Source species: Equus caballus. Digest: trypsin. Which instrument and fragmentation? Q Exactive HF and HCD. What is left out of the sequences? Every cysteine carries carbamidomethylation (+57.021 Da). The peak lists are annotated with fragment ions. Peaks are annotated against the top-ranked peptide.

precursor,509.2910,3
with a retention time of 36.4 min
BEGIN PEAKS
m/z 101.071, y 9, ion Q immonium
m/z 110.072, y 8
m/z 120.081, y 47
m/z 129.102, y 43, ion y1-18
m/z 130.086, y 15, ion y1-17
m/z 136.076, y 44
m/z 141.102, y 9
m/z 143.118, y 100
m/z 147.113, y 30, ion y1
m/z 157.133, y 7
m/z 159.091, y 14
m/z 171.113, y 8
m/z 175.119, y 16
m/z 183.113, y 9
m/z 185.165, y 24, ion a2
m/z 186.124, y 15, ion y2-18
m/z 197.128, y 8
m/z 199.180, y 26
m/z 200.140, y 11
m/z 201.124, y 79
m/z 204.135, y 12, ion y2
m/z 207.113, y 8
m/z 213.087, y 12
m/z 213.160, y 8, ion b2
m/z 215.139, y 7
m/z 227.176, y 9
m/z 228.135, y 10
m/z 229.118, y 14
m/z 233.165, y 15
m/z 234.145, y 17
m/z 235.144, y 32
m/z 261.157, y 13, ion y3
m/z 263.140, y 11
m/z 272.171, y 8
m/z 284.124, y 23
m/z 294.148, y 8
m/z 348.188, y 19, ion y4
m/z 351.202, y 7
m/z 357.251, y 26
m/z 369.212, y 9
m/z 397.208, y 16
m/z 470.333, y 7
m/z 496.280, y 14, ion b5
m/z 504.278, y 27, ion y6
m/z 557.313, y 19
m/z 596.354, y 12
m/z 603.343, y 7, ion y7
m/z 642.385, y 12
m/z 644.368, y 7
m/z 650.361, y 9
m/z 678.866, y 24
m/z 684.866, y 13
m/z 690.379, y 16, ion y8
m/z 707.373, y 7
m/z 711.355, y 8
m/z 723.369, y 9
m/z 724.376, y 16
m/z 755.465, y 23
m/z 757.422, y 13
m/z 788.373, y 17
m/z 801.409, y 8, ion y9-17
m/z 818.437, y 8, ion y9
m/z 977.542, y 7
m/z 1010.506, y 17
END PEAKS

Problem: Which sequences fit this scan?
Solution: VLPDAIVQSVGVSGGK - very strong, 99%

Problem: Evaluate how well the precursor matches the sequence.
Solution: The error is 0.0 ppm, given a calculated m/z of 509.2910.

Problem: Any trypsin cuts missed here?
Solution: None.

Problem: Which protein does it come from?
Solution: Apoptosis-inducing factor 1, mitochondrial (AIFM1, F6WXF6), residues 363 to 378; the same sequence is also encoded elsewhere (other genes: 1).

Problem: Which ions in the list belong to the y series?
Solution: y1, y2, y3, y4, y6, y7, y8 and y9.